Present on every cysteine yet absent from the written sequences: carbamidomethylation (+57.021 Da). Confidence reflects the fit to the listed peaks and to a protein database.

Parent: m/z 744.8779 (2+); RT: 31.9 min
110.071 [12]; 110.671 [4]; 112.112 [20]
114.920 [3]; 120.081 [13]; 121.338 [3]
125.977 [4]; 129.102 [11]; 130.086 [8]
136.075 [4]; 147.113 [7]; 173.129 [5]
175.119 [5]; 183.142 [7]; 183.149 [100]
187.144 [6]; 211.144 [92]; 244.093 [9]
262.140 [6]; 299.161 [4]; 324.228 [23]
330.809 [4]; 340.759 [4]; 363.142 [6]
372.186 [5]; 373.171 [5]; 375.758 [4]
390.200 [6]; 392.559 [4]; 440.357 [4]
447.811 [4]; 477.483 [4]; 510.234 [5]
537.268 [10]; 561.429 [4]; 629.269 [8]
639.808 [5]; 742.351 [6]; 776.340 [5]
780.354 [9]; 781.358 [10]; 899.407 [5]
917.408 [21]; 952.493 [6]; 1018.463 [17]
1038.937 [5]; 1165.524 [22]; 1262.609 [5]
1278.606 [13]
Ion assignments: 110.071 [Imm-H], 120.081 [Imm-F], 129.102 [y(1)-H2O], 130.086 [y(1)-NH3], 147.113 [y(1)], 183.149 [a(2)], 211.144 [b(2)], 244.093 [int DQ], 262.140 [y(2)], 324.228 [b(3)], 372.186 [y(3)-H2O], 373.171 [y(3)-NH3], 390.200 [y(3)], 537.268 [y(4)], 639.808 [y(10)^2+], 780.354 [y(6)], 899.407 [y(7)-H2O], 917.408 [y(7)], 952.493 [b(8)], 1018.463 [y(8)], 1165.524 [y(9)], 1278.606 [y(10)]
Call: [+26.0157]-ALLFTHDQFQDK 85%; something else 15%
Mods: an acetaldehyde adduct on the N-terminus; Calculated mass: 1487.7409 Da; Precursor error: +0.2 ppm; Intensity explained: 73%; Bond coverage: 9 of 11; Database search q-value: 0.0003; Neutral mass: 1487.741 Da

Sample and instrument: The digest was prepared with trypsin. Instrument | Q Exactive.